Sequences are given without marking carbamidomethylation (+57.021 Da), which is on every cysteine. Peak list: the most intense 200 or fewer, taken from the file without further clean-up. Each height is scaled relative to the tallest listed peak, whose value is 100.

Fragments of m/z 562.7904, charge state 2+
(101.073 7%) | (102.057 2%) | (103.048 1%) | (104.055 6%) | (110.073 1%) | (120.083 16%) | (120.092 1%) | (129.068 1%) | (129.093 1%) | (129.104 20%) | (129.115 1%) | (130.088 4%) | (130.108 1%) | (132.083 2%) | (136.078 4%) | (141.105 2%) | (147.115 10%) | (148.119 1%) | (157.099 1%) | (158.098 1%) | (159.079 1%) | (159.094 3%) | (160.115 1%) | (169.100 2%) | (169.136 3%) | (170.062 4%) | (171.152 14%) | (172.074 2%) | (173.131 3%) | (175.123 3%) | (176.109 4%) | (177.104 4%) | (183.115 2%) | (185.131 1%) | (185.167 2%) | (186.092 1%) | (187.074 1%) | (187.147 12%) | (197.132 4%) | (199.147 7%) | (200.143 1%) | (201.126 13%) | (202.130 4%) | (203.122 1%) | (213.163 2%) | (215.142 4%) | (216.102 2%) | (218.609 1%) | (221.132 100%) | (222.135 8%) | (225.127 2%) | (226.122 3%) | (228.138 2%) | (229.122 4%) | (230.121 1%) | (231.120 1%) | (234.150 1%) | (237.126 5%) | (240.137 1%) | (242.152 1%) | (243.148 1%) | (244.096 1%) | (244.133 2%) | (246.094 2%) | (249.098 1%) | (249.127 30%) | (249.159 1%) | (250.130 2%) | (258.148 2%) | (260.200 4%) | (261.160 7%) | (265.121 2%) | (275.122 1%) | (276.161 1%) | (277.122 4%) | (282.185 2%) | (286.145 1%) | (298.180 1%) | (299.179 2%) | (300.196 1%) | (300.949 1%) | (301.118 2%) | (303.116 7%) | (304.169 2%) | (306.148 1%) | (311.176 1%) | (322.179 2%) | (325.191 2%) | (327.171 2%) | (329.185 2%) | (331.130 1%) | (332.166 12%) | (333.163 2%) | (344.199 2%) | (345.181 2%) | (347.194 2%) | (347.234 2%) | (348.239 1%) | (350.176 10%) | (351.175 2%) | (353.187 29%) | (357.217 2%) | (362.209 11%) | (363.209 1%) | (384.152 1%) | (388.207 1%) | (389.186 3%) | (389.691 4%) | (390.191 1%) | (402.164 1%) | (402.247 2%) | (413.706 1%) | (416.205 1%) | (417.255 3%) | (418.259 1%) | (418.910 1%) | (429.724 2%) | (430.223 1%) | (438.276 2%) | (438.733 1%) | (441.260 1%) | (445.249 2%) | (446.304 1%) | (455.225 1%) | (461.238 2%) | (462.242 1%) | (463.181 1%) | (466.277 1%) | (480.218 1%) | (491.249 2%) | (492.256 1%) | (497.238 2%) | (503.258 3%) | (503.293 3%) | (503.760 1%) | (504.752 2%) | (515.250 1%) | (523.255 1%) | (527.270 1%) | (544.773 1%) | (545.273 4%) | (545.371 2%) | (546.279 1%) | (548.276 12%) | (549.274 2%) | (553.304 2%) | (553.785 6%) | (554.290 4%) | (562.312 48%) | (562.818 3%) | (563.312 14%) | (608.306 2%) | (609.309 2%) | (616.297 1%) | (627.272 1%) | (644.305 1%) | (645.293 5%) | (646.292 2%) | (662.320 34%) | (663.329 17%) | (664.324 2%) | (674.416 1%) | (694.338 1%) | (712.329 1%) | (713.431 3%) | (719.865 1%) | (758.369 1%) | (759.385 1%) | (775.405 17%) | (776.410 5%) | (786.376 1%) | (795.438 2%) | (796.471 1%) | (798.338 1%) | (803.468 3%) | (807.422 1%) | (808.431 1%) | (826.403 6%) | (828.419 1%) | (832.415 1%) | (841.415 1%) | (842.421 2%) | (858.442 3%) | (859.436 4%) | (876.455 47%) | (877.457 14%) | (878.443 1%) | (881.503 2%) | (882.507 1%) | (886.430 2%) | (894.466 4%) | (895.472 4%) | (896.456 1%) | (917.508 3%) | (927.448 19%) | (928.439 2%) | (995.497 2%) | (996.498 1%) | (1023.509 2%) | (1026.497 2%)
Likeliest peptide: TFTINGETNK
How sure: secure, 99%
Runners-up: n/a
Chemical formula: C48H77N13O18 | Calculated mass: 1123.5510 Da | Precursor error: +13.6 ppm | Intensity explained: 54% | Bonds covered: 8 of 9 | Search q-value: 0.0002
Peak identities: 147.115 y1, 261.160 y2, 362.209 y3, 491.249 y4, 548.276 y5, 662.320 y6, 775.405 y7, 388.207 y7^2+, 876.455 y8, 438.733 y8^2+, 249.127 b2, 350.176 b3, 129.104 y1-18, 130.088 y1-17, 243.148 y2-18, 244.133 y2-17, 344.199 y3-18, 345.181 y3-17, 644.305 y6-18, 645.293 y6-17, 858.442 y8-18, 859.436 y8-17, 429.724 y8-18^2+, 503.258 y9-18^2+, 332.166 b3-18, 445.249 b4-18, 221.132 a2, 322.179 a3, 553.785 p-18^2+, 159.079 int. GE-28, 172.074 int. NG, 187.074 int. GE, 187.147 int. TI-28, 197.132 int. TI-18, 200.143 int. IN-28, 215.142 int. TI, 216.102 int. TN, 228.138 int. IN, 301.118 int. NGE, 311.176 int. TIN-18, 329.185 int. TIN, 402.164 int. NGET, 102.057 E immonium, 120.083 F immonium, 130.108 y1-18 isotope, 148.119 y1 isotope, 222.135 a2 isotope, 250.130 b2 isotope, 363.209 y3 isotope, 430.223 y8-18^2+ isotope, 492.256 y4 isotope, 503.760 y9-18^2+ isotope, 549.274 y5 isotope, 554.290 p-18^2+ isotope, 646.292 y6-17 isotope, 663.329 y6 isotope, 776.410 y7 isotope, 877.457 y8 isotope

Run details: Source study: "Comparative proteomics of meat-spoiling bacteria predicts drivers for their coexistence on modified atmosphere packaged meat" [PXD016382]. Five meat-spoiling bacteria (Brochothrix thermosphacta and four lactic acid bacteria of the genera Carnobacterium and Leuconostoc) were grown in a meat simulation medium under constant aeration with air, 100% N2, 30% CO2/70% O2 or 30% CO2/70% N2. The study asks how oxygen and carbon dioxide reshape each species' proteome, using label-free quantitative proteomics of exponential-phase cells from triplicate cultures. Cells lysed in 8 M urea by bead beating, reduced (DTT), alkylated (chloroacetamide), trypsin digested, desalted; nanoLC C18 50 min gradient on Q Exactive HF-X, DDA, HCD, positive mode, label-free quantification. Sample details: material: bacterial cells; medium: meat simulation medium; time: exponential growth phase. Enzyme: trypsin. The mass spectrometer used was Q Exactive HF-X, with HCD as the fragmentation method.